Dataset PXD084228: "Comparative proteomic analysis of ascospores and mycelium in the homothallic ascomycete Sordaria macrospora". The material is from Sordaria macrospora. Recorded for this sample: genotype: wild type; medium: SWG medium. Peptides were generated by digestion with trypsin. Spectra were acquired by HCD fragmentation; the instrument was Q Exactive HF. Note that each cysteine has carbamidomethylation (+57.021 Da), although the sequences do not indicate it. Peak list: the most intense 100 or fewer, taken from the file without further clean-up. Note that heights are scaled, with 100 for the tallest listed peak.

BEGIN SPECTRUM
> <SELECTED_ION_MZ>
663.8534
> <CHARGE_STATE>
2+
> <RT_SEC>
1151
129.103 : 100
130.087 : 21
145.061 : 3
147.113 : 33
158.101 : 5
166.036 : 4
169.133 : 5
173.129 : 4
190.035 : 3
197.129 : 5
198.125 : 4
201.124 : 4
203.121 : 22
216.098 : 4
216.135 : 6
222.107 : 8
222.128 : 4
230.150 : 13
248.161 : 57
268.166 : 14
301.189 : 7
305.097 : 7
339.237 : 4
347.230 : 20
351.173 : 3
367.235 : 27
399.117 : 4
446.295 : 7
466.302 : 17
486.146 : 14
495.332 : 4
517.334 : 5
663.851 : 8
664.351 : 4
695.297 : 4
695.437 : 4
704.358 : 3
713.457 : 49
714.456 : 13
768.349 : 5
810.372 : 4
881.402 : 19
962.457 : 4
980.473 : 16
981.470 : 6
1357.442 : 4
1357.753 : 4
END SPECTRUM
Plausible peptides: {"[Gln->pyro-Glu]-QDDGSKPVAVVTK": 0.99}
Molecular formula: C57H95N15O21 | Calculated monoisotopic mass: 1325.6827 Da | Precursor mass error: +7.2 ppm | Intensity explained: 84% | Precursor neutral mass: 1325.692 Da
Fragment assignments:
129.103 y1-H2O
130.087 y1-NH3
145.061 int(GS)
147.113 y1
169.133 int(PV-CO)
173.129 int(VT-CO)
197.129 int(PV)
198.125 int(SK-H2O)
201.124 int(VT)
216.135 int(SK)
230.150 y2-H2O
248.161 y2
268.166 int(PVA)
347.230 y3
367.235 int(PVAV)
399.117 b4
446.295 y4
466.302 int(PVAVV)
486.146 b5
517.334 y5
663.851 precursor^2
664.351 precursor^2 isotope
695.437 y7-H2O
713.457 y7
714.456 y7 isotope
810.372 b8
881.402 b9
962.457 b10-H2O
980.473 b10
981.470 b10 isotope